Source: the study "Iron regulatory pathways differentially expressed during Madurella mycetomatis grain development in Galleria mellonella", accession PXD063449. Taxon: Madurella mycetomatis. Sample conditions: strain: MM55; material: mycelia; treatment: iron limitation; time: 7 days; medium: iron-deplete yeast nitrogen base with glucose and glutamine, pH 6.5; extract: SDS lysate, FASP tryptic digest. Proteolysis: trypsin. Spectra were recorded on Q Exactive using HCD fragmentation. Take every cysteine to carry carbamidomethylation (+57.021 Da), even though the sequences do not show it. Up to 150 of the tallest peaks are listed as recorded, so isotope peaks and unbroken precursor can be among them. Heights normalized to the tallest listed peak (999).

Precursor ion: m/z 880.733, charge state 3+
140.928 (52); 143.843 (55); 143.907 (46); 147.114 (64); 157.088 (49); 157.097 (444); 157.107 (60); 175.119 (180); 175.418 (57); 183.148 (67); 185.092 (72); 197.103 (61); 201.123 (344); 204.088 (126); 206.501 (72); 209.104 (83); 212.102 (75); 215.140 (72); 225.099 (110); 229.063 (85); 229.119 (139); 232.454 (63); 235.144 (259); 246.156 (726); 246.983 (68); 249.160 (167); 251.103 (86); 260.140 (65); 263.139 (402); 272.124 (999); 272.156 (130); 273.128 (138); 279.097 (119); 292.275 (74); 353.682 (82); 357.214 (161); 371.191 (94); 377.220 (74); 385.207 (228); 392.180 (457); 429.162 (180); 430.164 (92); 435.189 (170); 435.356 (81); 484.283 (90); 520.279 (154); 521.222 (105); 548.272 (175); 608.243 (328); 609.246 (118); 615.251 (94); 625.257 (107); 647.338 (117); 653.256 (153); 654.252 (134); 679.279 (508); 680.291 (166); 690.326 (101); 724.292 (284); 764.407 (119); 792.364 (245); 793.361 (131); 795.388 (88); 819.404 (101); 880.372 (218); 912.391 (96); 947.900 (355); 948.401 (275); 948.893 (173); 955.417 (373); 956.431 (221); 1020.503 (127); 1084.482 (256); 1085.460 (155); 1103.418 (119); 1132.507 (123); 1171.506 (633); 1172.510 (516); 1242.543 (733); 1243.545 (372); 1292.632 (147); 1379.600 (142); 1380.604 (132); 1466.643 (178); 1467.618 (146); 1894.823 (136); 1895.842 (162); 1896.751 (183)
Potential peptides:
  GVDIYVVPSEDSHASEYIASCDAR: 0.99
Formula: C112H170N30O42S | Theoretical neutral mass: 2639.1810 Da | Bonds covered: 18 of 23 | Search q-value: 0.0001 | Species: Madurella mycetomatis
Annotated peaks: 175.119 y1, 246.156 y2, 521.222 y4, 608.243 y5, 679.279 y6, 792.364 y7, 955.417 y8, 1084.482 y9, 1171.506 y10, 1242.543 y11, 1379.600 y12, 1466.643 y13, 947.900 y17²⁺, 157.097 b2, 272.124 b3, 385.207 b4, 548.272 b5, 647.338 b6, 157.107 y1-H2O, 357.214 a4, 520.279 a5, 185.092 int(PS), 197.103 int(SH-CO), 201.123 int(DI-CO), 209.104 int(HA), 225.099 int(SH), 229.119 int(DI), 235.144 int(YV-CO), 263.139 int(YV), 392.180 int(DIY), 429.162 int(PSED), 653.256 int(PSEDSH), 273.128 b3 M+1, 430.164 int(PSED) M+1, 609.246 y5 M+1, 793.361 y7 M+1, 948.401 y17²⁺ M+1, 1172.510 y10 M+1, 1243.545 y11 M+1, 1380.604 y12 M+1